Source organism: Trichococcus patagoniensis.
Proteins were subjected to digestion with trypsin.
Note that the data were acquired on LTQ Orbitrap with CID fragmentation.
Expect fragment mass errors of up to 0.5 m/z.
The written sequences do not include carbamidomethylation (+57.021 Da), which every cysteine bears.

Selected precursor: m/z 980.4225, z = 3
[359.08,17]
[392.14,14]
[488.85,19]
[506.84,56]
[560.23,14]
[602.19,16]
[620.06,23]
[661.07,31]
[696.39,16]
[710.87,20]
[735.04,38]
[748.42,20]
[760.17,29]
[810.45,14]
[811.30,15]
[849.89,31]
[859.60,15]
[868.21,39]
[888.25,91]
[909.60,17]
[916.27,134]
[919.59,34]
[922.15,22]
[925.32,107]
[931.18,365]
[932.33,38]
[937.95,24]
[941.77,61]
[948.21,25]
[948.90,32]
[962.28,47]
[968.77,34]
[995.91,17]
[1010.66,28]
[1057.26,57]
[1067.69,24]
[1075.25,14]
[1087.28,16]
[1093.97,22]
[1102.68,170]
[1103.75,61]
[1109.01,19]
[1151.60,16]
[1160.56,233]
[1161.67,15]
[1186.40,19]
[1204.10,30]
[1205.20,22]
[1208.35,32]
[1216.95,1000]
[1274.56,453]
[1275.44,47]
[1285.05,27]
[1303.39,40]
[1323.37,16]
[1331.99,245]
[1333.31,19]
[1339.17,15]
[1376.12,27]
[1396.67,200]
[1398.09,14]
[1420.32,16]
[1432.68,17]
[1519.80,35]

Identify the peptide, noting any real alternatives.
1. TM(ox)LEKLEDDDDVSEVFHNADLDDEE	99%

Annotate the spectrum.
506.84 [y4]; 620.06 [y5]; 735.04 [y6]; 1057.26 [y9]; 760.17 [y13++]; 661.07 [b11++]; 868.21 [b15++]; 941.77 [b16++]; 1010.66 [b17++]; 1102.68 [b19++]; 1160.56 [b20++]; 1216.95 [b21++]; 1274.56 [b22++]; 1331.99 [b23++]; 888.25 [b23+++]; 1396.67 [b24++]; 931.18 [b24+++]; 1093.97 [b19-H2O++]; 916.27 [y16-NH3++ or y16-H2O++]; 925.32 [y16++ or b24-H2O+++]

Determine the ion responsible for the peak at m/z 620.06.
m/z 620.06 is assigned as y5, that is, the last 5 residues (LDDEE), charge 1+.

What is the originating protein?
Probable transcriptional regulatory protein C8U37_109109 (C8U37_109109, A0A2T5IKK8), residues 221 to 245.

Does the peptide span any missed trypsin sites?
1 missed, following K5.

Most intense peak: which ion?
Peak m/z 1216.95 -> b21++: the first 21 residues (TMLEKLEDDDDVSEVFHNADL), charge 2+.